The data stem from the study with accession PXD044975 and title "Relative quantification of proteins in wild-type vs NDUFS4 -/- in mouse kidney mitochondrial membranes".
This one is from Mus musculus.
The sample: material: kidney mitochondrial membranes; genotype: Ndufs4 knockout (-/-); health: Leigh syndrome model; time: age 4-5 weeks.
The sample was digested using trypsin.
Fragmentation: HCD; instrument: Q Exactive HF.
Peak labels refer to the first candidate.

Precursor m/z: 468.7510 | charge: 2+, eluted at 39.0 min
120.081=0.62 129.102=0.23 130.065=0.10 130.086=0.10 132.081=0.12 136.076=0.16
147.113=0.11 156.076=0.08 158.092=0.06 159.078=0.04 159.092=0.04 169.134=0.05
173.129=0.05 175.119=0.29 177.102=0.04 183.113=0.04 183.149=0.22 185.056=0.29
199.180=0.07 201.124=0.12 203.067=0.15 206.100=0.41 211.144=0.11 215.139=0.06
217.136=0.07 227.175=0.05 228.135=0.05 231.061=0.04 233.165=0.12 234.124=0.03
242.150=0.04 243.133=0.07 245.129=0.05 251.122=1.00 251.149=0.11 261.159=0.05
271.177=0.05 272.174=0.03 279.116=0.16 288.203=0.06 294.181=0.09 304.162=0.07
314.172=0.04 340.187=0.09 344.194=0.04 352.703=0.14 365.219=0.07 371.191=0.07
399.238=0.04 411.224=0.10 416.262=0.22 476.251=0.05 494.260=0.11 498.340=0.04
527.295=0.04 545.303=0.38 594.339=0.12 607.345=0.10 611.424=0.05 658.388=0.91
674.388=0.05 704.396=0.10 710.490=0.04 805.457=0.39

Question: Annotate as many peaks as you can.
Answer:
| m/z | ion |
|---|---|
| 175.119 | y1 +R |
| 288.203 | y2 +L |
| 416.262 | y3 +Q |
| 545.303 | y4 +E |
| 658.388 | y5 +L |
| 805.457 | y6 +F |
| 279.116 | b2 +MF |
| 158.092 | y1-NH3 |
| 271.177 | y2-NH3 |
| 399.238 | y3-NH3 |
| 527.295 | y4-H2O |
| 251.122 | a2 |
| 215.139 | internal LE-CO |
| 233.165 | internal FL-CO |
| 242.150 | internal QL |
| 243.133 | internal LE |
| 261.159 | internal FL |
| 371.191 | internal LEQ |
| 120.081 | F immonium |

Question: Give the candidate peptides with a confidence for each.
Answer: MFLEQLR (0.99)

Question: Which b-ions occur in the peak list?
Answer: b2.

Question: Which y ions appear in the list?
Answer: y1, y2, y3, y4, y5 and y6.